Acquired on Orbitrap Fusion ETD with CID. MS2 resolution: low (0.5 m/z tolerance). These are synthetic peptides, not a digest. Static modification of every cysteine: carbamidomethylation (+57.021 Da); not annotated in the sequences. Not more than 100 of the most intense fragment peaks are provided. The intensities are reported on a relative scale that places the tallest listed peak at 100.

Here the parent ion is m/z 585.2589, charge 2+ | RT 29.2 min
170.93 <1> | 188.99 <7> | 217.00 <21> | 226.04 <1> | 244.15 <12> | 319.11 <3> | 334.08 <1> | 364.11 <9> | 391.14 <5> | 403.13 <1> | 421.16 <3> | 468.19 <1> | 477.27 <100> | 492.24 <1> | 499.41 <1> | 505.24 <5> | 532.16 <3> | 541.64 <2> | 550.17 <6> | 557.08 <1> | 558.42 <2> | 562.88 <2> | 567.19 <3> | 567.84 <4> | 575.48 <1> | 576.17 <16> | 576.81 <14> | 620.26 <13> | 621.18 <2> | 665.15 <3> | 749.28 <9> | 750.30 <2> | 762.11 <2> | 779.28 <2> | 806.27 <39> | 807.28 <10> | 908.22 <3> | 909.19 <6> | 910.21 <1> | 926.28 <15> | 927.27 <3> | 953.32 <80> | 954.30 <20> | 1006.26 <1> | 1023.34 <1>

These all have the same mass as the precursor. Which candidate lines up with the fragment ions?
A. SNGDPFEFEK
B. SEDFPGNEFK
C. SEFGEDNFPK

Chosen: C (SEFGEDNFPK).

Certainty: confident, 99%
Peak identities: y8 2+ (477.27) | y8 (953.32) | y7 (806.27) | b2 (217.00) | y8 13C (954.30) | p-H2O 2+ (576.17) | b8 (926.28) | y5 (620.26) | y2 (244.15) | y7 13C (807.28) | b3 (364.11) | y6 (749.28) | a2 (188.99) | b5 (550.17) | b8-NH3 (909.19) | y4 (505.24) | y3 (391.14) | b6 (665.15) | b5-H2O (532.16) | b8 13C (927.27) | b8-H2O (908.22) | b4 (421.16) | b7 (779.28) | y5 13C (621.18) | y6 13C (750.30) | b9 (1023.34) | b8-NH3 13C (910.21) | b4-H2O (403.13)